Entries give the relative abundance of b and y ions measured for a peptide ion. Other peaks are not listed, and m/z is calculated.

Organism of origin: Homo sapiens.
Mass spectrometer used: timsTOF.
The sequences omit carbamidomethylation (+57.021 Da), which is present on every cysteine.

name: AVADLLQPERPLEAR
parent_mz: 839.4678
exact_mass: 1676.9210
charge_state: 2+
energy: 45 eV
m_z: [242.150, 246.156, 470.261, 585.336, 741.437, 967.532, 1093.600, 1095.591]
height: [100, 70, 70, 43, 35, 47, 66, 41]
label: ["b3", "y2", "b5", "y5", "y6", "y8", "b10", "y9"]

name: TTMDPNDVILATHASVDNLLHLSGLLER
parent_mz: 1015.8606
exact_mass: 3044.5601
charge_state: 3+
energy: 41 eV
m_z: [417.246, 449.170, 587.351, 632.872, 674.383, 775.293, 784.375, 787.467, 924.526, 938.008, 948.444, 1086.610]
height: [64, 67, 77, 74, 57, 75, 80, 100, 41, 70, 67, 75]
label: ["y3", "b4", "y5", "y11++", "y6", "b7", "b15++", "y7", "y8", "y17++", "b18++", "y20++"]

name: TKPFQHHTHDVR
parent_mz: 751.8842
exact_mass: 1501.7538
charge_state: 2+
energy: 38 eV
m_z: [274.187, 526.273, 627.321, 739.389, 764.380, 901.439, 1029.497, 1229.581]
height: [45, 88, 75, 39, 72, 53, 100, 86]
label: ["y2", "y4", "y5", "b6", "y6", "y7", "y8", "b10"]

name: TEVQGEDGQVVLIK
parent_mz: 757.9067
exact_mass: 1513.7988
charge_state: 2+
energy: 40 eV
m_z: [330.166, 373.281, 472.349, 515.246, 571.418, 756.498, 871.525, 1000.567, 1057.589, 1185.647, 1284.716]
height: [65, 100, 22, 29, 47, 55, 7, 51, 57, 29, 42]
label: ["b3", "y3", "y4", "b5", "y5", "y7", "y8", "y9", "y10", "y11", "y12"]

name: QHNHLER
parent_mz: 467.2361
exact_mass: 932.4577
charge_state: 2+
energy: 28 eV
m_z: [417.246, 517.227, 554.305, 668.347, 759.353, 805.406]
height: [49, 35, 59, 100, 36, 25]
label: ["y3", "b4", "y4", "y5", "b6", "y6"]